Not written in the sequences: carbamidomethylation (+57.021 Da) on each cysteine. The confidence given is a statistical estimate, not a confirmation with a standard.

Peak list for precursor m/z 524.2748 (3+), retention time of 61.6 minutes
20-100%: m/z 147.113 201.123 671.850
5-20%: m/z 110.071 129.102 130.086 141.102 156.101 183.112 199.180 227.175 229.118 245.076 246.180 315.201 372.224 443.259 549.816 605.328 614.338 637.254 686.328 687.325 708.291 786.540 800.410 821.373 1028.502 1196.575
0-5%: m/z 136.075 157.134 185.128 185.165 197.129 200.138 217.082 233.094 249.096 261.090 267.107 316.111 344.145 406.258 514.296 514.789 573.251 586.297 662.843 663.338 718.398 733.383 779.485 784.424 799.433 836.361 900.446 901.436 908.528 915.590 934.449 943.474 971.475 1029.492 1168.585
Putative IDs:
1) DIDEATDRVIAGPAK, firm, 99%
Modifications: none
Formula: C66H111N19O25
Calculated monoisotopic mass: 1569.7999 Da
Error: +1.7 ppm
Backbone bonds with an ion: 9 of 14
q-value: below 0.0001
Source protein: ATP-dependent zinc metalloprotease FtsH (ftsH, A0ABN3ZFS3)
Species: Bacillus atrophaeus
Neutral mass: 1569.803 Da
Order taken from the database: D1-I2, T6-D7, R8-I10, P13-A14
Annotation:
201.123	a2+
671.850	y13++
147.113	y1+
129.102	y1-H2O+
549.816	y11++
614.338	y12++
229.118	b2+
130.086	y1-NH3+
372.224	y4+
245.076	int(DE)
443.259	y5+
315.201	y3+
605.328	y12-H2O++
200.138	y2-H2O+
514.296	y10++
908.528	y9-H2O+
406.258	y8++
663.338	y13-NH3++
217.082	int(TD)
662.843	y13-H2O++
185.128	int(IA)
344.145	b3+
316.111	int(DEA)
157.134	int(IA-CO)

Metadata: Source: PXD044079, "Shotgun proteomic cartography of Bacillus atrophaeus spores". Derived from Bacillus atrophaeus ATCC 9372. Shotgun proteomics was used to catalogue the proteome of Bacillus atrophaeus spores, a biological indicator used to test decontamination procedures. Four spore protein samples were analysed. The sample: strain: ATCC 9372; material: spores; extract: SDS-PAGE single band, trypsin digest. Digest: trypsin. The instrument used was Q Exactive HF.